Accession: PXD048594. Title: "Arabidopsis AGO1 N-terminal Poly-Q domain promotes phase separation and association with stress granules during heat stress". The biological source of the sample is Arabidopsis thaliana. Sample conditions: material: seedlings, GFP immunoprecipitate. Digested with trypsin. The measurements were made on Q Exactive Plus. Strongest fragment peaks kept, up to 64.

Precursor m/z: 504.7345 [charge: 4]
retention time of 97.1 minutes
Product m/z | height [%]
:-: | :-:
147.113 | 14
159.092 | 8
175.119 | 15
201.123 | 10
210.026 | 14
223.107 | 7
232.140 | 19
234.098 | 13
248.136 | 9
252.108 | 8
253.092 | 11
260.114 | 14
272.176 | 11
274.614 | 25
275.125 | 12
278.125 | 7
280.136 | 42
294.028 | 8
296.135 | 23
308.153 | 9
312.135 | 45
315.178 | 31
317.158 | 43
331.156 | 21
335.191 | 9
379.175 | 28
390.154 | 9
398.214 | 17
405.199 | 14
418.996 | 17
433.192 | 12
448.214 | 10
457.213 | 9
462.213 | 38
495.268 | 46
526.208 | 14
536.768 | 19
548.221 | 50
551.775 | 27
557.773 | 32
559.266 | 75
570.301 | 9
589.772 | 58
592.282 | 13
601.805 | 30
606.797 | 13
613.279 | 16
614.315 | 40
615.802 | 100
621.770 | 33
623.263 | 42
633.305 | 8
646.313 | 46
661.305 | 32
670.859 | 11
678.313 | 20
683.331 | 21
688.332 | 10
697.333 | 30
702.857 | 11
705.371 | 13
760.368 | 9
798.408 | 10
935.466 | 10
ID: GTHHDIIGRDQYPM[+15.9949]M[+15.9949]GR - 99%
PTMs: oxidation on M14 and oxidation on M15
Theoretical neutral mass: 2014.9102 Da
Precursor neutral mass: 2014.909 Da
Residues the ladder does not order: G1-H3, G8-D10
Peak annotations: 615.802 (b11(2+)); 559.266 (y5-CH4SO); 589.772 (y10-CH4SO(2+)); 548.221 (b5); 646.313 (y11-CH4SO(2+)); 312.135 (y5(2+)); 623.263 (y5); 280.136 (y5-CH4SO(2+)); 462.213 (y4-CH4SO); 621.770 (y10(2+)); 661.305 (b6); 315.178 (y3-CH4SO); 697.333 (b12(2+)); 379.175 (y3); 551.775 (b10(2+)); 274.614 (b5(2+)); 296.135 (b3); 331.156 (b6(2+)); 678.313 (y11(2+)); 232.140 (y2); 175.119 (y1); 405.199 (a4); 526.208 (y4); 606.797 (b11-H2O(2+)); 433.192 (b4); 688.332 (b12-H2O(2+)); 390.154 (int HHD); 457.213 (int GRDQ); 278.125 (b3-H2O)